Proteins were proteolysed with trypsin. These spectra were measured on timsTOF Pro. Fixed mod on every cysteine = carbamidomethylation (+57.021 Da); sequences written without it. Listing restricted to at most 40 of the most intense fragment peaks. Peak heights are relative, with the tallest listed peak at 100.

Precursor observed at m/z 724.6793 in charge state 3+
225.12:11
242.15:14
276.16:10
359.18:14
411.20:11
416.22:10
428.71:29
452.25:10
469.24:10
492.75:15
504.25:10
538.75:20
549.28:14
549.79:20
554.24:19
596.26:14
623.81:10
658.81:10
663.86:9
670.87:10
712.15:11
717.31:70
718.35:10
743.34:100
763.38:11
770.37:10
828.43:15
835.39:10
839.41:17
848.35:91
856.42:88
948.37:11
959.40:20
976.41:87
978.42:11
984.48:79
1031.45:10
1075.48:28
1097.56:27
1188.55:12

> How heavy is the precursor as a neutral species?
2171.016 Da, from (m/z − 1.00728) × 3.

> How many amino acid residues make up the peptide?
The peptide is 17 residues long.

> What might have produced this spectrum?
* THELDFLQLVQMYYDEK | 0.99

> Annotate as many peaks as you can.
| m/z | ion |
|---|---|
| 276.16 | y2 |
| 554.24 | y4 |
| 717.31 | y5 |
| 848.35 | y6 |
| 976.41 | y7 |
| 1075.48 | y8 |
| 1188.55 | y9 |
| 658.81 | y10^2+ |
| 596.26 | b5 |
| 743.34 | b6 |
| 856.42 | b7 |
| 428.71 | b7^2+ |
| 984.48 | b8 |
| 492.75 | b8^2+ |
| 1097.56 | b9 |
| 549.28 | b9^2+ |
| 959.40 | y7-NH3 |
| 828.43 | a7 |
| 242.15 | internal-LQ |

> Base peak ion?
The ion b6 accounts for m/z 743.34: the first 6 residues (THELDF), charge 1+.

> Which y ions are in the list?
y2, y4, y5, y6, y7, y8, y9 and y10.

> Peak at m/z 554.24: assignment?
The peak at m/z 554.24 is assigned to y4, which represents the last 4 residues (YDEK), charge 1+.